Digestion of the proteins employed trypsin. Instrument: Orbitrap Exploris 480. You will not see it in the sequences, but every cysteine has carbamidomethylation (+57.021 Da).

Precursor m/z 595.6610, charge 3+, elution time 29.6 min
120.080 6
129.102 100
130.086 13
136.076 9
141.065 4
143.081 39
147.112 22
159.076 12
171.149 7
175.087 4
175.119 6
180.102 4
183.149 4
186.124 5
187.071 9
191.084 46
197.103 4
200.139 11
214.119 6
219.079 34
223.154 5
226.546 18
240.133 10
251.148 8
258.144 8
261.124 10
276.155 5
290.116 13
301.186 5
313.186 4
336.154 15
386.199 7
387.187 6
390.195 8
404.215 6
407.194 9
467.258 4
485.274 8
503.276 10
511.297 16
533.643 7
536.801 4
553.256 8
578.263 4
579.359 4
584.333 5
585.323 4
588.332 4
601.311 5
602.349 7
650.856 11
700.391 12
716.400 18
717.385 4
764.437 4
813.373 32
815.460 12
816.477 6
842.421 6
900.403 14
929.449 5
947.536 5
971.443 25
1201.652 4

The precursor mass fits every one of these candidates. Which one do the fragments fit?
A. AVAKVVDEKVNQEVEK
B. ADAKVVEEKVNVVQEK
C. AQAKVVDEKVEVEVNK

Answer: B, ADAKVVEEKVNVVQEK. b and y ions that find a matching peak: 2 for A, 17 for B and 4 for C.

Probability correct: 0.99
Explained peaks: 147.112 y1; 276.155 y2; 404.215 y3; 503.276 y4; 602.349 y5; 716.400 y6; 815.460 y7; 536.801 y9^2; 1201.652 y10; 650.856 y11^2; 700.391 y12^2; 764.437 y13^2; 533.643 y14^3; 187.071 b2; 386.199 b4; 485.274 b5; 584.333 b6; 842.421 b8; 129.102 y1-H2O; 130.086 y1-NH3; 258.144 y2-H2O; 387.187 y3-NH3; 585.323 y5-NH3; 467.258 b5-H2O; 159.076 a2; 313.186 VNV internal